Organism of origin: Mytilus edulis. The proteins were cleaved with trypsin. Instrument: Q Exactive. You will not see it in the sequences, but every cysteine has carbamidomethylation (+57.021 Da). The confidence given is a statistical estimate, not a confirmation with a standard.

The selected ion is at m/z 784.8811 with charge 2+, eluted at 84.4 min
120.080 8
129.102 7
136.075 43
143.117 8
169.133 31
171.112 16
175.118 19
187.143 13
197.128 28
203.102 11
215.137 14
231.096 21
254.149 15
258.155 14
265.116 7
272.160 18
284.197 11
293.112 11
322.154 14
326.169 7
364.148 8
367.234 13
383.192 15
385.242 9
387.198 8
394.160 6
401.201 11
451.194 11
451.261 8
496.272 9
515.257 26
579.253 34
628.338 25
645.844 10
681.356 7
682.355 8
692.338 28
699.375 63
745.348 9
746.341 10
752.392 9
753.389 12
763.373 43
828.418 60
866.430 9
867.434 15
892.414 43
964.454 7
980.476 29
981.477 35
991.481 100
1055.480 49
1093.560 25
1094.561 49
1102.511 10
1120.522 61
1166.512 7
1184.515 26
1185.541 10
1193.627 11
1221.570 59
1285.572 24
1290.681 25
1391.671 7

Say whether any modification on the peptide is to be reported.
Yes (oxidation on M12).

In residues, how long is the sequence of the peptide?
Its length is 13 residues.

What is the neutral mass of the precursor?
1567.748 Da, the result of (m/z minus 1.00728) times 2.

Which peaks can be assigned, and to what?
y(1)+ +R = 175.118, y(2)+ +M(ox) = 322.154, y(3)+ +E = 451.194, y(4)+ +Q = 579.253, y(5)+ +I = 692.338, y(6)+ +A = 763.373, y(7)+ +E = 892.414, y(8)+ +Y = 1055.480, y(9)+ +E = 1184.515, y(10)+ +T = 1285.572, b(2)+ +LG = 171.112, b(3)+ +L = 284.197, b(4)+ +T = 385.242, y(2)-CH4SO+ = 258.155, y(3)-CH4SO+ = 387.198, y(4)-CH4SO+ = 515.257, y(5)-CH4SO+ = 628.338, y(6)-CH4SO+ = 699.375, y(6)-NH3+ = 746.341, y(7)-CH4SO+ = 828.418, y(8)-CH4SO+ = 991.481, y(9)-CH4SO+ = 1120.522, y(9)-H2O+ = 1166.512, y(10)-CH4SO+ = 1221.570, y(12)-CH4SO+ = 1391.671, b(4)-H2O+ = 367.234, b(5)-H2O+ = 496.272, a(2)+ = 143.117, int GLT-H2O = 254.149, int GLT = 272.160, int YEA = 364.148, int TEY = 394.160, int GLTE = 401.201, Imm-Y = 136.075

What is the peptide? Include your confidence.
LGLTEYEAIQEM(ox)R, 99%
Further peaks fit a co-eluting peptide: GGYPVLNNATEIYR/2 at m/z 783.90, with y(5)+ = 681.356, y(6)+ = 752.392, y(7)+ = 866.430, y(8)+ = 980.476, y(9)+ = 1093.560